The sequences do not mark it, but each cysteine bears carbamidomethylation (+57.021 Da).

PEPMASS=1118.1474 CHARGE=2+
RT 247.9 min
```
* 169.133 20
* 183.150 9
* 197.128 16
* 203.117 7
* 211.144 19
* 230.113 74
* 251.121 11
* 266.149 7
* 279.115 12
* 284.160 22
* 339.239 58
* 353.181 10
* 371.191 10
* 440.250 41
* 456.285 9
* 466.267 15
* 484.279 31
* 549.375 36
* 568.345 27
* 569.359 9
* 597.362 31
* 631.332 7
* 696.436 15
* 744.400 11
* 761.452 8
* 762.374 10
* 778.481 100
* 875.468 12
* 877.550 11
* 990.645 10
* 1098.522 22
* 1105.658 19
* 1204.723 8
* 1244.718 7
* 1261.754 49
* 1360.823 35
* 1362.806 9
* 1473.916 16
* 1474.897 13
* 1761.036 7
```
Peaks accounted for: y2 +PN 230.113, y4 +PL 440.250, y5 +K 568.345, y7 +PI 778.481, y8 +V 877.550, y9 +L 990.645, y10 +D 1105.658, y11 +V 1204.723, y12 +G 1261.754, y13 +V 1360.823, y14 +I 1473.916, y17 +SSL 1761.036, b2 +FM 279.115, b7 762.374, b8 +I 875.468, y7-NH3 761.452, y12-NH3 1244.718, a2 251.121, int PV-CO 169.133, int PI-CO 183.150, int PV 197.128, int PI 211.144, int PVS-H2O 266.149, int PVS 284.160, int PIK 339.239, int PVSS 371.191, int PVSSL 484.279, int PIKPL 549.375, int PVSSLI 597.362
Top hit: FMPVSSLIVGVDLVPIKPLPN (high)
Molecular formula: C106H175N23O27S | Mass error: +2.4 ppm | Intensity explained: 85% | Bond coverage: 13 of 20 | Organism: Homo sapiens

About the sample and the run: The biological source of the sample is Homo sapiens. Conditions of this sample: strain: OVISE; material: cultured cells; genotype: ARID1A mutant with tet-inducible wild-type ARID1A; treatment: vehicle (DMSO); time: 96 h; medium: RPMI 1640 with 10% fetal calf serum. Fragmentation method: HCD.